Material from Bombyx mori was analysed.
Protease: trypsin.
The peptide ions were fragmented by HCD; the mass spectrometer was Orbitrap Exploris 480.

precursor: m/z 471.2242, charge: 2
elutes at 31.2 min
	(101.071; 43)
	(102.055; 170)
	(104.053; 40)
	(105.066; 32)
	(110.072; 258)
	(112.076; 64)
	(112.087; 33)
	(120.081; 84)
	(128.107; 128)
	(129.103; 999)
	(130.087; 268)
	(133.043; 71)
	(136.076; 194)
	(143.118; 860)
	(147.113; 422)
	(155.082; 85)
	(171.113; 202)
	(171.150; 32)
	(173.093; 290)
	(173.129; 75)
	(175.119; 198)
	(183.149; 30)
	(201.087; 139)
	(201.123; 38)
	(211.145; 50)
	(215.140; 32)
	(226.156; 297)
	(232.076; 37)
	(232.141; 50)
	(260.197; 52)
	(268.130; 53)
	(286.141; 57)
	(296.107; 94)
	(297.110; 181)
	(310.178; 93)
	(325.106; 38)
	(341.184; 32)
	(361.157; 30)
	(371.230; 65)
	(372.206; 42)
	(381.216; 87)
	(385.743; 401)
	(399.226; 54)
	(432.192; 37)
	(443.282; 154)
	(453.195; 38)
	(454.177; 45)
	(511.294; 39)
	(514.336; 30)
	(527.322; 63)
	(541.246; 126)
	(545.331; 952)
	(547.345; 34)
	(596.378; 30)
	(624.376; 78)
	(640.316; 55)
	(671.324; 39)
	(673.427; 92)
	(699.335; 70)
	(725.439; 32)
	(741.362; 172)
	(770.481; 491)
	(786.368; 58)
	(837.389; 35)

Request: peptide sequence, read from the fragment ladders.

Converting the precursor at m/z 471.2242 (2+) to neutral mass gives 940.434 Da.

Take water plus a proton (19.018) as the start and read the y series from the C-terminus:
y1 147.113: +128.095 = K
y2 310.178: +163.065 = Y
y3 381.216: +71.038 = A
y4 541.246: +160.030 = C(+57.02)
y5 640.316: +99.070 = V
y6 741.362: +101.046 = T
From the final y ion to the full peptide (MH+): 200.08 = a gap that may be A + E (this step gives no order)

These singly charged ions give only part of the sequence: <gap 200.08>TVC(+57.02)AYK.

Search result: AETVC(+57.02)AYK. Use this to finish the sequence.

200.08 Da is AE, whose residues add up to 200.080.
The whole peptide comes to 940.432 Da, against 940.434 measured.

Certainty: very high, 99%
Interpreted peaks: 102.055 [immonium E], 129.103 [y(1)-H2O], 130.087 [y(1)-NH3], 133.043 [immonium C(cam)], 136.076 [immonium Y], 147.113 [y(1)], 173.093 [a(2)], 201.087 [b(2)], 310.178 [y(2)], 361.157 [internal TVC(+57.02)], 381.216 [y(3)], 432.192 [internal TVC(+57.02)A], 541.246 [y(4)], 640.316 [y(5)], 741.362 [y(6)]